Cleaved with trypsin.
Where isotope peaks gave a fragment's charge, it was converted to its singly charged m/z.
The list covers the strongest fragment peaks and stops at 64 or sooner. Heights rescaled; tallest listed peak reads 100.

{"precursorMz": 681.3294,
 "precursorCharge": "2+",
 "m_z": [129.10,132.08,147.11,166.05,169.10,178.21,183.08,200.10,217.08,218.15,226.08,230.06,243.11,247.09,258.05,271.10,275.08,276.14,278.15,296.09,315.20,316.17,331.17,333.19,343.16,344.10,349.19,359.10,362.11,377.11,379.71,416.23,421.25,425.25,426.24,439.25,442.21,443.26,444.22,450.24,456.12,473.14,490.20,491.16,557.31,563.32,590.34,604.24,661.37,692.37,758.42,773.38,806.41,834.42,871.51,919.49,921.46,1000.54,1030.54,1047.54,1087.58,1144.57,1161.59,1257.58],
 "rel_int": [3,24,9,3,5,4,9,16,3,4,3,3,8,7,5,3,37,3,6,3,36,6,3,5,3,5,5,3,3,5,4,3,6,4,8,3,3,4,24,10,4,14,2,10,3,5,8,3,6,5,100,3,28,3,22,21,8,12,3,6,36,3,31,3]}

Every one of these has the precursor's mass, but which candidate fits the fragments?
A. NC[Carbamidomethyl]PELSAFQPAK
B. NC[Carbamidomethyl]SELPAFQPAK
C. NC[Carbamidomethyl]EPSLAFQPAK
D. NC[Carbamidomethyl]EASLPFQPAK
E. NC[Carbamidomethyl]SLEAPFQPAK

B
The b and y ion matches total 8 for A, 15 for B, 8 for C, 7 for D and 12 for E.

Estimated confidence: confident
Interpreted peaks: y1-H2O 129.10 | y1 147.11 | int. PA 169.10 | int. SE 217.08 | y2 218.15 | a2 247.09 | b2-NH3 258.05 | b2 275.08 | int. FQ 276.14 | y3 315.20 | int. PAF 316.17 | b3-H2O 344.10 | int. C[Carbamidomethyl]SE-H2O 359.10 | b3 362.11 | int. C[Carbamidomethyl]SE 377.11 | y7(2+) 379.71 | y4-H2O 425.25 | y4-NH3 426.24 | y4 443.26 | int. PAFQ 444.22 | b4-H2O 473.14 | int. C[Carbamidomethyl]SEL 490.20 | b4 491.16 | y5 590.34 | b5 604.24 | y6 661.37 | y7 758.42 | y8 871.51 | y9 1000.54 | y10 1087.58